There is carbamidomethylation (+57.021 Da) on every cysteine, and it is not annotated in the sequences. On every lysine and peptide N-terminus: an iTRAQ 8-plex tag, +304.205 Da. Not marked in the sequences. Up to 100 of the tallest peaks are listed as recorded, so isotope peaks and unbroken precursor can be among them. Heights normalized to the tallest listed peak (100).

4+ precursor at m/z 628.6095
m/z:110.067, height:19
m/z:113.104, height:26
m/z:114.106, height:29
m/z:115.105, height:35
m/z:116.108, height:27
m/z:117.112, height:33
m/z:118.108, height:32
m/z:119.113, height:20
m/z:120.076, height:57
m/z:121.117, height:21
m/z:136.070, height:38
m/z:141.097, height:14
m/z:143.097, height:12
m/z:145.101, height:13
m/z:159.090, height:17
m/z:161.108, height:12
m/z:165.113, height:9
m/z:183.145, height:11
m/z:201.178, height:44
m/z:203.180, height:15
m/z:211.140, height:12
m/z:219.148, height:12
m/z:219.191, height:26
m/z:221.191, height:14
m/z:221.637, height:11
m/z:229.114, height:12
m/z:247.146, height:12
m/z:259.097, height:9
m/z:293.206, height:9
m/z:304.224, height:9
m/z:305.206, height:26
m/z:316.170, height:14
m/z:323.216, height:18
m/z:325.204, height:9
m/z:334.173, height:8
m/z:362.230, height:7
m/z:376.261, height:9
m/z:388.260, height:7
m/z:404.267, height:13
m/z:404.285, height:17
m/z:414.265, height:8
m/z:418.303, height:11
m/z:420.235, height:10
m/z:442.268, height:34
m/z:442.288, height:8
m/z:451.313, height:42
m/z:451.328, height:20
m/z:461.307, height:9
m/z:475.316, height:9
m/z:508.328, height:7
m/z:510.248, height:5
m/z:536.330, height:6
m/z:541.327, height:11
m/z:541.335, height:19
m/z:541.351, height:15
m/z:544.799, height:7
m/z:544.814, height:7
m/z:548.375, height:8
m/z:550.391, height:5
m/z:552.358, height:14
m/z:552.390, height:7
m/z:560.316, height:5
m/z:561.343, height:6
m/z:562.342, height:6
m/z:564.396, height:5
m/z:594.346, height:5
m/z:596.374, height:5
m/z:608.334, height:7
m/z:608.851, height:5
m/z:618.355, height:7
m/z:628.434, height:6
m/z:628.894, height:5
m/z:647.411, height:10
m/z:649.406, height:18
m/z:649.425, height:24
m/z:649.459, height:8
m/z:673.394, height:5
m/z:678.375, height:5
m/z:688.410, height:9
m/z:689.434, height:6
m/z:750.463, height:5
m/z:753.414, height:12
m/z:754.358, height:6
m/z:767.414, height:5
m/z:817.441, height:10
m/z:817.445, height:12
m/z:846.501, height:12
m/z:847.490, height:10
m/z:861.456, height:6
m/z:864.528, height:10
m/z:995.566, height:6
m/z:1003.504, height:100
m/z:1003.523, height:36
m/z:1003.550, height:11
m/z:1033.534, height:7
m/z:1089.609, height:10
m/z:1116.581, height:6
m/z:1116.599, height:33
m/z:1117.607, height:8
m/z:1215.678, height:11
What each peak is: [(113.104, "reporter"), (114.106, "reporter"), (115.105, "reporter"), (116.108, "reporter"), (117.112, "reporter"), (118.108, "reporter"), (119.113, "reporter"), (121.117, "reporter"), (221.637, "b1++"), (334.173, "int(FVS)"), (442.268, "b1"), (451.313, "y1"), (541.335, "b2"), (552.358, "y2"), (608.334, "b8++"), (649.425, "y3"), (688.410, "b3"), (750.463, "y4"), (817.445, "b4"), (846.501, "y5-H2O"), (847.490, "y5-NH3"), (1003.523, "b6"), (1116.599, "b7"), (1117.607, "b7 isotope"), (1215.678, "b8")]
Match: HVFEADIVFVSVNTPTK (0.99)
Matched intensity: 35% | Bond coverage: 11 of 16 | Observed mass: 2510.409 Da | Order not shown by the fragments: A5-D6, F9-N13

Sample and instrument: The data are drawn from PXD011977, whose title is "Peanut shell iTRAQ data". Source species: Arachis hypogaea. Recorded for this sample: run type: fraction series; material: shell; extract: high-pH reversed-phase peptide fraction; itraq channels: mixed treatment conditions. Enzyme used for proteolysis: trypsin. Source instrument: TripleTOF 5600.